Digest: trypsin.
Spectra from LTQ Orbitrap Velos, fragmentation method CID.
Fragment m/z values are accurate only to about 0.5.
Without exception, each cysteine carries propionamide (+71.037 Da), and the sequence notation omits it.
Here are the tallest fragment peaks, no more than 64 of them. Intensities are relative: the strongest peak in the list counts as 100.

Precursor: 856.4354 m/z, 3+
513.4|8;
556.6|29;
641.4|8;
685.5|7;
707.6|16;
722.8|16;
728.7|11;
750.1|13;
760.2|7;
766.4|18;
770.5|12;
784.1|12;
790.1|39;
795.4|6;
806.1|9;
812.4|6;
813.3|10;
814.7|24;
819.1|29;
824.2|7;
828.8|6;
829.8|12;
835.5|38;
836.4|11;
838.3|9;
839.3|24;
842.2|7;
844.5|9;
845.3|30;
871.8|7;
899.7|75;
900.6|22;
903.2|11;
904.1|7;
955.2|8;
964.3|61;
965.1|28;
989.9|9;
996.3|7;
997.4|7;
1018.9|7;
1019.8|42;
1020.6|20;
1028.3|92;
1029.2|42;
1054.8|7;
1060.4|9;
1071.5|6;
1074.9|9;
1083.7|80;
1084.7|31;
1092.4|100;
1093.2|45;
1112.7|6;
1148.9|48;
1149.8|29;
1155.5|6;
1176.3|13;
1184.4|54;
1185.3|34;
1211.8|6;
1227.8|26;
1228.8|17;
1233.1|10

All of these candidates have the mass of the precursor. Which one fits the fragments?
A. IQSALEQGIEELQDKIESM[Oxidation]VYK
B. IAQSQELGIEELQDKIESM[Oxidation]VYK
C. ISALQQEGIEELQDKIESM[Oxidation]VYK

C; ISALQQEGIEELQDKIESM[Oxidation]VYK.

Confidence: 99%
Assignments: b(5)+ 513.4, b(6)+ 641.4, y(11)++ 685.5, y(18)+++ 728.7, y(12)++ 750.1, b(7)+ 770.5, y(20)+++ 790.1, y(13)++ 814.7, b(15)++ 842.2, y(15)++ 899.7, y(16)++ 964.3, y(17)++ 1028.3, y(18)++ 1092.4, y(19)++ 1148.9, y(20)++ 1184.4, y(21)++ 1227.8